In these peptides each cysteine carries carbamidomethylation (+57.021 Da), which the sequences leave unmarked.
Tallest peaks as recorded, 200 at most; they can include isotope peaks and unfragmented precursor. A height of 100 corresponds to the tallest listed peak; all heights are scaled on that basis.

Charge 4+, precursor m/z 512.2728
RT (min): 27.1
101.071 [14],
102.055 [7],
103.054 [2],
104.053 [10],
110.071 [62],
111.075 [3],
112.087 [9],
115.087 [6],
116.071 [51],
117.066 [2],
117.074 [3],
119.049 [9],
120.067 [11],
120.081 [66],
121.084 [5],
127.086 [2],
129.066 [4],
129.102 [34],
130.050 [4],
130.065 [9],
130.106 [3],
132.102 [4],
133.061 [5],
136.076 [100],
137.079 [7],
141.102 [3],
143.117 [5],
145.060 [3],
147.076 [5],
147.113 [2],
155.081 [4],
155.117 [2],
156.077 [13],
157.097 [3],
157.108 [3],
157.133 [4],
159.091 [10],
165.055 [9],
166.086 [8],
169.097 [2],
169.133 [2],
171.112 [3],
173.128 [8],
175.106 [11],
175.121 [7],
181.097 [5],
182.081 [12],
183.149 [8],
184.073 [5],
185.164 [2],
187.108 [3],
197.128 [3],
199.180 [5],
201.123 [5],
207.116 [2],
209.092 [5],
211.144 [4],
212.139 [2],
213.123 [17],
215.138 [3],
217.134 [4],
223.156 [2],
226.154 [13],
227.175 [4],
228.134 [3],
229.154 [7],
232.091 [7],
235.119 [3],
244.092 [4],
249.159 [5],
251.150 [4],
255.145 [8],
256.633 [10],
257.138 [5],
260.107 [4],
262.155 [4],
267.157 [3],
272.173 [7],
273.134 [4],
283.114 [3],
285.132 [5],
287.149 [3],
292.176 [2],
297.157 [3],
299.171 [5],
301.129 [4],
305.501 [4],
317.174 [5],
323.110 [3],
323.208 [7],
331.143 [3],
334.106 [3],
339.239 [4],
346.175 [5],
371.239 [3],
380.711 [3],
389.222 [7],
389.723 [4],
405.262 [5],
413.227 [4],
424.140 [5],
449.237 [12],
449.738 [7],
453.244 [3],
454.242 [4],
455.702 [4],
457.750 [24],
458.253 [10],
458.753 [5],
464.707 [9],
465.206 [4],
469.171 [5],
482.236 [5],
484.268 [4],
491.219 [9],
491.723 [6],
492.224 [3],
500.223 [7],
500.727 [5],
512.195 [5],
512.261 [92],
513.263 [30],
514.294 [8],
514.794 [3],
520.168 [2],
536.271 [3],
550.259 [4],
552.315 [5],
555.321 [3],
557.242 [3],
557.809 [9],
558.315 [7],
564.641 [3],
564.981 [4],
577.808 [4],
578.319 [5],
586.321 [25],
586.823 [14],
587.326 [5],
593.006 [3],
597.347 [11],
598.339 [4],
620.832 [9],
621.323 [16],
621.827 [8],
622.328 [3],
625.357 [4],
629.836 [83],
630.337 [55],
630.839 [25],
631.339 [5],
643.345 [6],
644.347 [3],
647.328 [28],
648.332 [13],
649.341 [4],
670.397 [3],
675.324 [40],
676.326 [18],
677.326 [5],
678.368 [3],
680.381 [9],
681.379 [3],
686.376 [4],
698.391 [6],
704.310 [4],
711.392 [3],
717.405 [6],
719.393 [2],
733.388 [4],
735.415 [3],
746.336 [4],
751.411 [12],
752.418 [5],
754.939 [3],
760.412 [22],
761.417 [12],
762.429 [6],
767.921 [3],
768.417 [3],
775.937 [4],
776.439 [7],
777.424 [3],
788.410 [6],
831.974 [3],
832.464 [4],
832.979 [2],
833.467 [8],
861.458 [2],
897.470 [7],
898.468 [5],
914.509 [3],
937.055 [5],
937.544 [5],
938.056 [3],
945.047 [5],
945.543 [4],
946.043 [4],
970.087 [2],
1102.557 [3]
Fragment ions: 175.12 = y1 | 272.17 = y2 | 371.24 = y3 | 389.22 = y6++ | 457.75 = y7++ | 305.50 = y7+++ | 514.29 = y8++ | 557.81 = y9++ | 586.32 = y10++ | 629.84 = y11++ | 686.38 = y12++ | 209.09 = b2 | 256.63 = b4++ | 675.32 = b5 | 788.41 = b6 | 157.11 = y1-H2O | 255.15 = y2-NH3 | 597.35 = y5-NH3 | 760.41 = y6-NH3 | 380.71 = y6-NH3++ | 897.47 = y7-NH3 | 449.24 = y7-NH3++ | 577.81 = y10-NH3++ | 620.83 = y11-H2O++ | 621.32 = y11-NH3++ | 181.10 = a2 | 647.33 = a5 | 117.07 = int SG-CO | 145.06 = int SG | 169.13 = int VP-CO | 173.13 = int IS-CO | 197.13 = int VP | 201.12 = int IS | 223.16 = int IH-CO | 232.09 = int SGS | 251.15 = int IH | 273.13 = int HY-CO | 301.13 = int HY | 101.07 = immonium Q | 110.07 = immonium H | 112.09 = immonium R-NH3 | 120.08 = immonium F | 136.08 = immonium Y | 111.08 = immonium H isotope | 121.08 = immonium F isotope | 137.08 = immonium Y isotope | 257.14 = b4++ isotope | 389.72 = y6++ isotope | 449.74 = y7-NH3++ isotope | 458.25 = y7++ isotope | 458.75 = y7++ 2nd isotope | 514.79 = y8++ isotope | 558.32 = y9++ isotope | 586.82 = y10++ isotope | 587.33 = y10++ 2nd isotope | 621.83 = y11-NH3++ isotope | 622.33 = y11-NH3++ 2nd isotope | 630.34 = y11++ isotope | 630.84 = y11++ 2nd isotope | 631.34 = y11++ 3rd isotope | 648.33 = a5 isotope | 649.34 = a5 2nd isotope | 676.33 = b5 isotope | 677.33 = b5 2nd isotope | 761.42 = y6-NH3 isotope | 898.47 = y7-NH3 isotope
First choice: (-17.03)-QPFRYISGSIHYSRVPR
Match probability: 0.99
Modified residues: cyclisation to pyroglutamate on the N-terminus | Cleavages seen: 12 of 16 | Source protein: Beta-galactosidase (GLB1, P16278) | Location: 46-62 | Species: Homo sapiens | Order not shown by the fragments: Q1-P2, F3-R4, Y12-R14

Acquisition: This one is from Homo sapiens. Ions fragmented via HCD.